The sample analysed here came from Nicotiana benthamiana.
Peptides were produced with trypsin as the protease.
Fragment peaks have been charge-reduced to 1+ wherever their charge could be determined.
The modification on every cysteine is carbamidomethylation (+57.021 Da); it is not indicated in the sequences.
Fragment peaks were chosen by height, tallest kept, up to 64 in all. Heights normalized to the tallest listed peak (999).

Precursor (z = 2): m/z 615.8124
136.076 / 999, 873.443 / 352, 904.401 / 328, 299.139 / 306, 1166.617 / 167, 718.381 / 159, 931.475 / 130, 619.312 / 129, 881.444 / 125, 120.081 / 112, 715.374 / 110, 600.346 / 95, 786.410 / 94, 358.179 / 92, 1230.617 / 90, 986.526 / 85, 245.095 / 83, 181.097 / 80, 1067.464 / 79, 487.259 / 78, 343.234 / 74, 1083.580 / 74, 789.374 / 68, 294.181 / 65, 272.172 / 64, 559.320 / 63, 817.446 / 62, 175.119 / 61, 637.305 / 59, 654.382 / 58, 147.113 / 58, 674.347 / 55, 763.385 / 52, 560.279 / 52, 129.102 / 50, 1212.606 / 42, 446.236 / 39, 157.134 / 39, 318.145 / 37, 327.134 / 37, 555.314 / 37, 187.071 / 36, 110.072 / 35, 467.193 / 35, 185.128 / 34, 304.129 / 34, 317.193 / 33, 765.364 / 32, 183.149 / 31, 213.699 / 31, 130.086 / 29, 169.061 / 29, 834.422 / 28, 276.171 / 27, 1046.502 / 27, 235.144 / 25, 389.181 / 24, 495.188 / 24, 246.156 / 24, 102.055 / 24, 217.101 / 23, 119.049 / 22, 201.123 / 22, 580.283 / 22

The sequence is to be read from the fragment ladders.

The precursor has m/z 615.8124 and charge 2+, which gives a neutral mass of 1229.610 Da.

Series: y; read from: C-terminus; start: water plus a proton (19.018):
y1 175.119: +156.101 = R
y2 272.172: +97.053 = P
y4 487.259: +215.087 = maybe N + T, or Q + S; order not shown
y5 600.346: +113.087 = L/I
y6 715.374: +115.028 = D
y7 786.410: +71.036 = A
y8 873.443: +87.033 = S
y9 986.526: +113.083 = L/I
y10 1083.580: +97.054 = P
Subtract the last y ion from the whole peptide (MH+): 147.04 = M(+15.99)

b ions: N-terminus first, starting mass one proton (1.007):
b2 245.095: +244.088 = maybe D + E, or M(+15.99) + P; order not shown
b3 358.179: +113.084 = L/I

What the steps support is M(ox)PLSADL<gap 215.087>PR; they leave the rest open. L is written for L/I.

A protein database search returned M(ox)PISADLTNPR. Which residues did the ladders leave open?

215.087: TN, 215.091 by calculation
Peptide mass: 1229.607 Da (calculated).

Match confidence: very strong, 99%
Matched peaks:
m/z 175.119: y(1)
m/z 181.097: b(2)-CH4SO
m/z 217.101: a(2)
m/z 245.095: b(2)
m/z 272.172: y(2)
m/z 294.181: b(3)-CH4SO
m/z 358.179: b(3)
m/z 487.259: y(4)
m/z 600.346: y(5)
m/z 715.374: y(6)
m/z 786.410: y(7)
m/z 873.443: y(8)
m/z 986.526: y(9)
m/z 1083.580: y(10)
m/z 1230.617: precursor